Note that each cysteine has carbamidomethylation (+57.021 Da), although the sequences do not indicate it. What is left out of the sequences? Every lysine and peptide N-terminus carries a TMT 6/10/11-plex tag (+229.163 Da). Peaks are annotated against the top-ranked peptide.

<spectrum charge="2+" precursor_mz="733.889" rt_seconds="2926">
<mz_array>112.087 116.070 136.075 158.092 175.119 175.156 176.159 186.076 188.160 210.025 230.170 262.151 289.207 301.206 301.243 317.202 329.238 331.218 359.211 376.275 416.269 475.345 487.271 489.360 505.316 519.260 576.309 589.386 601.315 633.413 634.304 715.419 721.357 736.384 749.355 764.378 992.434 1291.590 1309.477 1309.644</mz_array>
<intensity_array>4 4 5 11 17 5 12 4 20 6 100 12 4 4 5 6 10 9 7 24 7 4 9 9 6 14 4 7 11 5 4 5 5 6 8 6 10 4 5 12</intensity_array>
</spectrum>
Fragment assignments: {"y(1) +K": 376.28, "y(2) +V": 475.35, "y(3) +N": 589.39, "b(1) +S": 317.20, "b(3) +SD": 519.26, "b(5) +TE": 749.36, "b(7) +EN": 992.43, "a(1)": 289.21, "a(5)": 721.36, "cleaved tag": 230.17}
Top hit: SSDTEENVK
ID confidence: firm
Modified residues: only the fixed ones; Elemental formula: C55[13C]8H105N13[15N]2O24; Explained intensity: 44%; Bonds covered: 6 of 8; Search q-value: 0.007; From protein: Myc proto-oncogene protein (MYC, P01106); Neutral mass: 1465.763 Da

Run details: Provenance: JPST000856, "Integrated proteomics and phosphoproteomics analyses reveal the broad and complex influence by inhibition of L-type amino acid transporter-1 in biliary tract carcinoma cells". Origin (species): Homo sapiens. Proteolysis: trypsin. The instrument used was Q Exactive.